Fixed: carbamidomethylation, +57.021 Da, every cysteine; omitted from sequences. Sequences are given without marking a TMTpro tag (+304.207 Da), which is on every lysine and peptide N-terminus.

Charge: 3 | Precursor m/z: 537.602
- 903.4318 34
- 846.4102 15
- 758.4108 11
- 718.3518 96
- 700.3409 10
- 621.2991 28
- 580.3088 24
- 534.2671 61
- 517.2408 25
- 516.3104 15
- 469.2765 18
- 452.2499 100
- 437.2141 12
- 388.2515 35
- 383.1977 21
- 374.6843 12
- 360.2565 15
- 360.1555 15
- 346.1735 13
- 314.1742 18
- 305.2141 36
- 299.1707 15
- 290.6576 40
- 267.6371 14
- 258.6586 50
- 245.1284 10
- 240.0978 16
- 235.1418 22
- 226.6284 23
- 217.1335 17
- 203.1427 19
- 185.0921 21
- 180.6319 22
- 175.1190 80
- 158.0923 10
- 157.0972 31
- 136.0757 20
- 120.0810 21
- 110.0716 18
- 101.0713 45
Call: M(+15.99)QQGGAPSPFDR - 0.99
Mods: oxidation on M1 | Chemical formula: C62[13C]7H108N18[15N]2O22S | Calculated mass: 1609.7843 Da | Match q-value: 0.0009 | Protein: ATP-dependent 6-phosphofructokinase, platelet type (PFKP, Q01813) | Measured neutral mass: 1609.784 Da | Termini: one end was not made by the enzyme
Peak annotations: 452.2499 b1 | 718.3518 y6 | 175.1190 y1 | 534.2671 y4 | 101.0713 imm(Q) | 305.2141 whole tag | 903.4318 y9 | 157.0972 internal-PS-CO | 621.2991 y5 | 517.2408 y4-NH3 | 580.3088 b2 | 185.0921 internal-PS | 120.0810 imm(F) | 217.1335 internal-PF-CO | 360.1555 internal-PFD | 516.3104 b2-CH4SO | 846.4102 y8 | 267.6371 y4 2+ | 437.2141 y3 | 758.4108 b5-CH4SO | 158.0923 y1-NH3 | 245.1284 internal-PF | 700.3409 y6-H2O

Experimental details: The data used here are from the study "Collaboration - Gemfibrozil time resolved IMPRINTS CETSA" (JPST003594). Organism of origin: Homo sapiens. Sample details: strain: PC3; fraction: 8. Digestion was done with trypsin. These are HCD spectra acquired on Q Exactive.